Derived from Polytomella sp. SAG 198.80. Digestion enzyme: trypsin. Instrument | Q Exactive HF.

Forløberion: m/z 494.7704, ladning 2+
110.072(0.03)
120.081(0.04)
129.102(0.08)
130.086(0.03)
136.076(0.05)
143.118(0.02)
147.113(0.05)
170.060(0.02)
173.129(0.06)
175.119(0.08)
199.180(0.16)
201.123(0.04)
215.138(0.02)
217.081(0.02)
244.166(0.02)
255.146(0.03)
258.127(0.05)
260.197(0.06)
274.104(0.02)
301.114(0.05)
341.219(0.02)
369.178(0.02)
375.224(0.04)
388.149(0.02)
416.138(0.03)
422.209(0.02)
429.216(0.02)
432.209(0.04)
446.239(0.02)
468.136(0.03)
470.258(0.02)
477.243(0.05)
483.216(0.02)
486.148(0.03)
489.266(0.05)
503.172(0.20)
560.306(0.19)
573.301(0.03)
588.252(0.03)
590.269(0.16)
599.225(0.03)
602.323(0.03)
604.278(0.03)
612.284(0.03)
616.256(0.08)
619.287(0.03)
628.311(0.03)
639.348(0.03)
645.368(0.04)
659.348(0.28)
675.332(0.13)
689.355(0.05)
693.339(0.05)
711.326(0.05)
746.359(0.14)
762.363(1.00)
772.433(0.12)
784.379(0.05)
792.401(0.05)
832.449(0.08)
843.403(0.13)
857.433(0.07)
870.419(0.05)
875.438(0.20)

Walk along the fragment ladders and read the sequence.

The uncharged mass of the precursor at m/z 494.7704 (2+) is 987.526 Da.

y series from the C-terminal end, starting value H2O + H+ (19.018):
y1 147.113: +128.095 = K
y2 260.197: +113.084 = L/I
y3 375.224: +115.027 = D
y4 489.266: +114.042 = N
y5 560.306: +71.040 = A
y6 675.332: +115.026 = D
y7 762.363: +87.031 = S
y8 875.438: +113.075 = L/I
Last y ion to whole peptide (MH+): 113.10 = L/I

Result: LLSDANDIK, 987.524 Da (calculated). The mass differences alone cannot distinguish L from I.

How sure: almost certain
What each peak is: {"129.102": "y1-18", "130.086": "y1-17", "147.113": "y1", "173.129": "internal-LS-28", "199.180": "a2", "201.123": "internal-LS", "260.197": "y2", "274.104": "internal-SDA", "301.114": "internal-DAN", "375.224": "y3", "388.149": "internal-SDAN", "416.138": "internal-DAND", "489.266": "y4", "560.306": "y5", "675.332": "y6", "711.326": "b7-18", "762.363": "y7", "857.433": "y8-18", "875.438": "y8"}